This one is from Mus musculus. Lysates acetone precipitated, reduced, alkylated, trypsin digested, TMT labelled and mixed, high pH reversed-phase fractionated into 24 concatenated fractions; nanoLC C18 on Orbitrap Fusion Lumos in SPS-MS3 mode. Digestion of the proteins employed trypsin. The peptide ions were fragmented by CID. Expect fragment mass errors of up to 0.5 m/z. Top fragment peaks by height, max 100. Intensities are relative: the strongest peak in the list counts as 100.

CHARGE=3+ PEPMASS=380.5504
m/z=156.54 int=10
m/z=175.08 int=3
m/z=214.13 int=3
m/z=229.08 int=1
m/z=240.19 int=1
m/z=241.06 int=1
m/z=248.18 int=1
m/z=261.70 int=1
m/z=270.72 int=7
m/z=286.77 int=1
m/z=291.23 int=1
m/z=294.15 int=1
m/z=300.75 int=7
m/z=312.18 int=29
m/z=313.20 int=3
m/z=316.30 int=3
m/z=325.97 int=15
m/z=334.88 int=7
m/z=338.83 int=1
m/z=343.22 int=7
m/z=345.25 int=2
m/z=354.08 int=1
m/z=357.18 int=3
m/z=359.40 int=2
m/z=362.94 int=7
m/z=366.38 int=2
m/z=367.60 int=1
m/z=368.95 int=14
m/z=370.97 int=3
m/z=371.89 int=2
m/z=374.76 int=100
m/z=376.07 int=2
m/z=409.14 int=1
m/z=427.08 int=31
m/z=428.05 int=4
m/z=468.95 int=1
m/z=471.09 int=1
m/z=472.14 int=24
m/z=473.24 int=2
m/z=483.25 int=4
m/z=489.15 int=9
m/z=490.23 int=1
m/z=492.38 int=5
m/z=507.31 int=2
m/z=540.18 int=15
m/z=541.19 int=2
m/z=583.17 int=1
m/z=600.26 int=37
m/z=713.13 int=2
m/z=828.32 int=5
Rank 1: [+229.1629]-LEQLDHR, probability 99%
PTMs: a TMT 6/10/11-plex tag on the N-terminus
Chemical formula: C46[13C]4H83N14[15N]O15
Mass error: -0.3 ppm
Intensity explained: 79%
Bond coverage: 6 of 6
Taxon: Mus musculus
Precursor neutral mass: 1138.629 Da
Residues the ladder does not order: none
Fragment ions: y2++ at 156.54, y1 at 175.08, y3++ at 214.13, y4++ at 270.72, y2 at 312.18, y5-H2O++ or y5-NH3++ at 325.97, y5++ at 334.88, b1 at 343.22, b4++ at 357.18, parent-H2O+++ at 374.76, y3 at 427.08, y3 isotope at 428.05, b2 at 472.14, b2 isotope at 473.24, b6++ at 483.25, y4 at 540.18, y4 isotope at 541.19, b3 at 600.26, b5 at 828.32